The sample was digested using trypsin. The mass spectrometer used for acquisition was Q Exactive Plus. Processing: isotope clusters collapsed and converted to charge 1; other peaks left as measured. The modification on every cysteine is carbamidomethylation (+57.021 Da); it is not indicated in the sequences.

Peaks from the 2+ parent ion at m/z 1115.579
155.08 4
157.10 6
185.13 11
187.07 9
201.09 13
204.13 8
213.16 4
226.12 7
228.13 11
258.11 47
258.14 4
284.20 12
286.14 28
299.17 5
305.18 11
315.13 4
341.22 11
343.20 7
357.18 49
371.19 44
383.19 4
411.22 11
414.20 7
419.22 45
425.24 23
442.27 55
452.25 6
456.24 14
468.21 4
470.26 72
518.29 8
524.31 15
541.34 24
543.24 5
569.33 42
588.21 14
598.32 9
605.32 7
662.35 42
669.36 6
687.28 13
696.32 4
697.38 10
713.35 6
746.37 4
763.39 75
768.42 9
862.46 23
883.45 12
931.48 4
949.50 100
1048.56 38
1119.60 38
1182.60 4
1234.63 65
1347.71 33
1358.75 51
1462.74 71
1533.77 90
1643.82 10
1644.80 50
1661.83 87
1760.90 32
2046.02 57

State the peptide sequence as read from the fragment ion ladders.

With a charge of 2+, the precursor at m/z 1115.579 amounts to 2229.143 Da as a neutral molecule.

y series read C-terminus first; origin at water plus a proton (19.018):
y2 204.13: +185.11 = a mass that would fit G + K
y3 305.18: +101.05 = T
y4 419.22: +114.04 = N
y5 518.29: +99.07 = V
y6 605.32: +87.03 = S
y7 662.35: +57.03 = G
y8 763.39: +101.04 = T
y9 862.46: +99.07 = V
y10 949.50: +87.04 = S
y11 1048.56: +99.06 = V
y12 1119.60: +71.04 = A
y13 1234.63: +115.03 = D
y14 1347.71: +113.08 = L/I
y15 1462.74: +115.03 = D
y16 1533.77: +71.03 = A
y17 1661.83: +128.06 = Q
y18 1760.90: +99.07 = V
The last y ion falls 469.25 short of MH+, which corresponds to a stretch of undetermined residues

Stepping through the b ions from the N-terminus, beginning from a proton (1.007):
b 157.10: +156.09 = a mass that would fit R, or G + V
b 286.14: +129.04 = E
b 357.18: +71.04 = A
b 470.26: +113.08 = L/I
b 569.33: +99.07 = V
b 697.38: +128.05 = Q
b 768.42: +71.04 = A
b 883.45: +115.03 = D
b 1182.60: +299.15 = a mass that would fit L/I + W

The steps fix [156.09 Da]EALVQADLDAVSVTGSVNT[185.11 Da], where a mass stands for residues that they leave open. L = Leu or Ile.

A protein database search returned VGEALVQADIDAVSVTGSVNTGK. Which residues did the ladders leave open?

The gap of 156.09 is VG, calculated 156.090.
The gap of 185.11 is GK, calculated 185.116.
The peptide's calculated mass is 2229.149 Da.

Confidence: very high, 99%
Fragment matches: 204.13 y2 +GK, 305.18 y3 +T, 419.22 y4 +N, 518.29 y5 +V, 605.32 y6 +S, 662.35 y7 +G, 763.39 y8 +T, 862.46 y9 +V, 949.50 y10 +S, 1048.56 y11 +V, 1119.60 y12 +A, 1234.63 y13 +D, 1347.71 y14 +I, 1462.74 y15 +D, 1533.77 y16 +A, 1661.83 y17 +Q, 1760.90 y18 +V, 157.10 b2 +VG, 286.14 b3 +E, 357.18 b4 +A, 470.26 b5 +L, 569.33 b6 +V, 697.38 b7 +Q, 768.42 b8 +A, 883.45 b9 +D, 1182.60 b12 +IDA, 746.37 y8-NH3, 931.48 y10-H2O, 1643.82 y17-H2O, 1644.80 y17-NH3, 452.25 b5-H2O, 258.14 a3, 442.27 a5, 541.34 a6, 185.13 int. AL, 187.07 int. GE, 201.09 int. EA, 213.16 int. LV, 228.13 int. VQ, 258.11 int. GEA, 284.20 int. ALV, 299.17 int. VQA, 315.13 int. QAD, 341.22 int. LVQ, 371.19 int. GEAL, 414.20 int. VQAD